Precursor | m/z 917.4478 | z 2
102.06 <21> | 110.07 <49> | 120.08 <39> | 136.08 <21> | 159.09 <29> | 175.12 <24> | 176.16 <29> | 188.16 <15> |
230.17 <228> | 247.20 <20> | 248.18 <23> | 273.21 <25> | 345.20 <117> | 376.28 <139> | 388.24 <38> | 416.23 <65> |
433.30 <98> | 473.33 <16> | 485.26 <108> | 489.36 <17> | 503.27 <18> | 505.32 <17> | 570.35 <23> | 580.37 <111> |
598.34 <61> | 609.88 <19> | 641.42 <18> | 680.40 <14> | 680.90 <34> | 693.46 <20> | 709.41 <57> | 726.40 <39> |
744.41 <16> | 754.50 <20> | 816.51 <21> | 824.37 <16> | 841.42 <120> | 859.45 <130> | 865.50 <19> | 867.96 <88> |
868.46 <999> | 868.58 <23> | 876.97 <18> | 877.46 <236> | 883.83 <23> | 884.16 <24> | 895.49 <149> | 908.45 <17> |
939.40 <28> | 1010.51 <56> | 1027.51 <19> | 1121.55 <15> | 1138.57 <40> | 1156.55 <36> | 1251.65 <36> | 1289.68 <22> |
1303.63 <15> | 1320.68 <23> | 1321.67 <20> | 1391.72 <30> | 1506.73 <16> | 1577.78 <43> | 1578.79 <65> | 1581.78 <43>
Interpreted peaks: imm(E) = 102.06, imm(F) = 120.08, imm(W) = 159.09, cleaved tag = 230.17, b1 = 345.20, y1 = 376.28, a2 = 388.24, b2 = 416.23, y2 = 433.30, b3-H3PO4 = 485.26, y3 = 580.37, b4-H3PO4 = 598.34, y4 = 709.41, b5-H3PO4 = 726.40, b5 = 824.37, b6-H3PO4 = 841.42, precursor-H3PO4²⁺ = 868.46, y5 = 895.49, precursor-H2O²⁺ = 908.45, b6 = 939.40, y6 = 1010.51, b7-H3PO4 = 1027.51, y7-NH3 = 1121.55, y7 = 1138.57, b8-H3PO4 = 1156.55, y8 = 1251.65, b9-H3PO4 = 1303.63, y9-H3PO4 = 1320.68, y10-H3PO4 = 1391.72
First choice: [+229.1629]-DAS[+79.9663]LQDWEFGK[+229.1629]
Estimated confidence: very strong
Lower-ranked matches: none
Source protein: 182 kDa tankyrase-1-binding protein (Tnks1bp1, P58871); Taxon: Mus musculus; Stretches of unproven order: none

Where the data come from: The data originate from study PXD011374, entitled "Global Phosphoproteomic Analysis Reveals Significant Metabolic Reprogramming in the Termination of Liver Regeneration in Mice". This one is from Mus musculus. The study maps protein phosphorylation in mouse liver at day 5 after partial hepatectomy, the termination phase of liver regeneration. It compares this with control liver. Samples were TMT-labelled and pooled, fractionated by high-pH reverse-phase chromatography, and phosphopeptides were enriched before LC-MS/MS. Experimental condition: material: liver; extract: phosphopeptides (IMAC enrichment). Digestion of the proteins employed trypsin. Mass spectrometer: Q Exactive Plus. Fragmentation method: HCD.